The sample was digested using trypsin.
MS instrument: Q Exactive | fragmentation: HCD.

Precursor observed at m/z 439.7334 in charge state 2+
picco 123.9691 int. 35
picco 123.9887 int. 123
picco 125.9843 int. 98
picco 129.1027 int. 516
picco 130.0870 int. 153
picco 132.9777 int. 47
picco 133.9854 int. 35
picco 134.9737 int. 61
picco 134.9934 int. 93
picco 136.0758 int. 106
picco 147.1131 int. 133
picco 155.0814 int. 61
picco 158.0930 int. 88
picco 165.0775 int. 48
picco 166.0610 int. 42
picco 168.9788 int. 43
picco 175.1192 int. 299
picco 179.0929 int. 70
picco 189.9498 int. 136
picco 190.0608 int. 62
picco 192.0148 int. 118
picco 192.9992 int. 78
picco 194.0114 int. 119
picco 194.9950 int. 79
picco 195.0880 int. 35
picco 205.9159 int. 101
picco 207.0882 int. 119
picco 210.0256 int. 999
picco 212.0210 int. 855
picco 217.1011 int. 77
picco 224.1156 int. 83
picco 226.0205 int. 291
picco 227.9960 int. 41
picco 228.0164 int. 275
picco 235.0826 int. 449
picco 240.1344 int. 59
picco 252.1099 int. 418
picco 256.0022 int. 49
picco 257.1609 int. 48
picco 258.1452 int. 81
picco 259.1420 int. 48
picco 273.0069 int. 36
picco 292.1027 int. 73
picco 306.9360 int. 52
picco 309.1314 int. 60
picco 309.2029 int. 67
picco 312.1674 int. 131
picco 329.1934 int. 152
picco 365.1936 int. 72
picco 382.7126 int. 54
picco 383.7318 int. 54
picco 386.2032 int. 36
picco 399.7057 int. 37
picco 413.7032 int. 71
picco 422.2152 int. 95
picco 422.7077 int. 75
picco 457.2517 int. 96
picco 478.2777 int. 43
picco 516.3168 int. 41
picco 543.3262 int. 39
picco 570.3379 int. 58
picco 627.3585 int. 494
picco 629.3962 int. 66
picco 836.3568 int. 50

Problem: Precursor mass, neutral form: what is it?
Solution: The calculation (m/z − 1.00728) × 2 returns 877.452 Da.

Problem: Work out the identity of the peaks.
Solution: 175.1192 -> y1 +R; 329.1934 -> y3 +PG; 457.2517 -> y4 +Q; 570.3379 -> y5 +I; 627.3585 -> y6 +G; 382.7126 -> y7(2+) +H; 252.1099 -> b2 +NH; 309.1314 -> b3 +G; 422.2152 -> b4 +I; 158.0930 -> y1-17; 312.1674 -> y3-17; 235.0826 -> b2-17; 292.1027 -> b3-17; 224.1156 -> a2

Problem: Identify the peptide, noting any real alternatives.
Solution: NHGIQPGR - 99%

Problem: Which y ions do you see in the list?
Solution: y1, y3, y4, y5, y6 and y7.

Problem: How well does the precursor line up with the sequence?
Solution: The error is +0.5 ppm, given a calculated m/z of 439.7332.

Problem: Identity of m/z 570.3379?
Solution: Assignment for m/z 570.3379: y5, i.e. the last 5 residues (IQPGR), charge 1+.